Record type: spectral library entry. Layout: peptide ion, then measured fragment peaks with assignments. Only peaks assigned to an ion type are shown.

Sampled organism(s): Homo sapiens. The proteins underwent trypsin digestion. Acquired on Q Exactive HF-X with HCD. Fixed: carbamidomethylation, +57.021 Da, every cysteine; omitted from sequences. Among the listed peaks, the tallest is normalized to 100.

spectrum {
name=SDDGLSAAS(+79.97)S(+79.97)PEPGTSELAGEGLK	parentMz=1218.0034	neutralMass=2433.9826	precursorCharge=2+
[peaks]
317.219,14 y3|357.105,3 b4-H2O|375.114,6 b4|460.205,8 a5|470.190,3 b5-H2O|
488.202,6 b5|503.283,24 y5|557.223,3 b6-H2O|574.320,18 y6|575.230,4 b6|
628.256,8 b7-H2O|646.271,6 b7|687.406,10 y7|699.291,9 b8-H2O|717.306,8 b8|
816.450,5 y8|846.380,5 y17-H3PO4++|881.900,6 y18-H3PO4++|903.480,13 y9|925.414,11 y19-H3PO4++|
1061.547,5 y11|1140.597,8 y12-H2O|1158.602,100 y12|1179.415,10 b12-H3PO4|1287.644,3 y13|
1366.690,4 y14-H2O|1384.698,34 y14|1453.713,7 y15-H3PO4|1551.697,3 y15|1620.707,4 y16-H3PO4|
1691.762,12 y17-H3PO4|1762.799,4 y18-H3PO4
}
Confidence: confident, 99%

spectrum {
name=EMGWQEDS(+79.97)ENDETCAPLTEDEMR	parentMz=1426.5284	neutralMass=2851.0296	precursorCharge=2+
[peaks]
233.096,11 a2|261.091,16 b2|306.159,10 y2|435.202,9 y3|486.180,9 b4-H2O|
550.230,14 y4|679.272,13 y5|743.284,5 b6-H2O|780.323,23 y6|972.451,5 y8-H2O|
990.459,100 y8|1061.495,28 y9|1322.573,25 y11|1451.621,11 y12|1566.649,11 y13|
1680.691,10 y14|1993.772,8 y17-H3PO4|2122.826,5 y18-H3PO4
}
Confidence: confident, 99%

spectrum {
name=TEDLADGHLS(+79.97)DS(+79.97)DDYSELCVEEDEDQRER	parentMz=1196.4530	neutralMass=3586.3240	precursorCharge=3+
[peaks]
294.665,29 y4++|346.126,26 b3|416.699,21 y6++|474.214,9 y7++|538.737,12 y8++|
588.322,10 y4|603.258,18 y9++|645.279,10 b6|652.792,10 y10++|732.804,24 y11++|
789.347,19 y12++|811.362,12 a8|839.360,20 b8|853.871,8 y13++|897.379,16 y14++|
952.429,14 b9|978.920,28 y15++|1036.440,16 y16++|1093.950,8 y17++|1094.458,12 y17++ isotope|
1128.445,16 y18-H3PO4++|1163.799,100 precursor-H3PO4+++|1185.979,15 y19-H3PO4++|1205.509,9 y9|1269.458,19 y20-H3PO4++|
1326.003,16 y21-H3PO4++|1423.070,9 y23-H3PO4++
}
Confidence: confident, 99%

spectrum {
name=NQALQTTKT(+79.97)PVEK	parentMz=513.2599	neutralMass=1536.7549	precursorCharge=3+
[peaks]
226.083,48 b2-NH3|242.151,20 internal LQ|243.109,44 b2|258.146,36 y2-H2O|276.156,43 y2|
278.161,14 y5-H3PO4++|313.187,14 internal QAL|472.277,100 y4|492.245,28 y8++|507.285,15 y9-H3PO4++|
547.263,25 y9-H2O++|547.764,39 y9-NH3++|555.316,72 y5-H3PO4|563.825,24 y10-H3PO4++|599.349,19 y11-H3PO4++|
612.816,66 y10++|648.333,31 y11++|781.389,13 y6|882.435,25 y7|885.511,30 y8-H3PO4|
983.478,36 y8|1094.513,12 y9-NH3
}
Confidence: confident, 99%